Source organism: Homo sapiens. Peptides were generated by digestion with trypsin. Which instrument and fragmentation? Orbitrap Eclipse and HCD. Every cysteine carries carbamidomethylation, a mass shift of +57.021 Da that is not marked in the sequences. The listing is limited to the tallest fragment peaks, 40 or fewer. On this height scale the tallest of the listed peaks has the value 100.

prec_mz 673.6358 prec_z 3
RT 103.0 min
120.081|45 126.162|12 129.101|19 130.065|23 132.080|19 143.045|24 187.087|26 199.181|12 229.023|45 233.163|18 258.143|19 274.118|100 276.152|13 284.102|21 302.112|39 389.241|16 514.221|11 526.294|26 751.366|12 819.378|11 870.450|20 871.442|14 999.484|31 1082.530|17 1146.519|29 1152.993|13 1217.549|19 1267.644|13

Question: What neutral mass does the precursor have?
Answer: The neutral mass is 2017.886 Da, from (m/z − 1.00728) × 3.

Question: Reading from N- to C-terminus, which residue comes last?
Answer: The residue is lysine (K).

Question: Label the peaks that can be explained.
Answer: 129.10 -> y1-H2O, 130.07 -> y2-NH3++, 258.14 -> y2-H2O, 274.12 -> a2, 276.15 -> y2, 284.10 -> b2-H2O, 302.11 -> b2, 389.24 -> y3, 526.29 -> y4, 751.37 -> y13++, 870.45 -> y7, 999.48 -> y8, 1146.52 -> y9, 1217.55 -> y10

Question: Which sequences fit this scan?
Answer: DWESGLNAM(+15.99)ECALHLEK
ID confidence: 0.99
Competing matches: n/a

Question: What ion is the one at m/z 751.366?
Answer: m/z 751.366 is due to y13++, that is, the last 13 residues (GLNAMECALHLEK), charge 2+.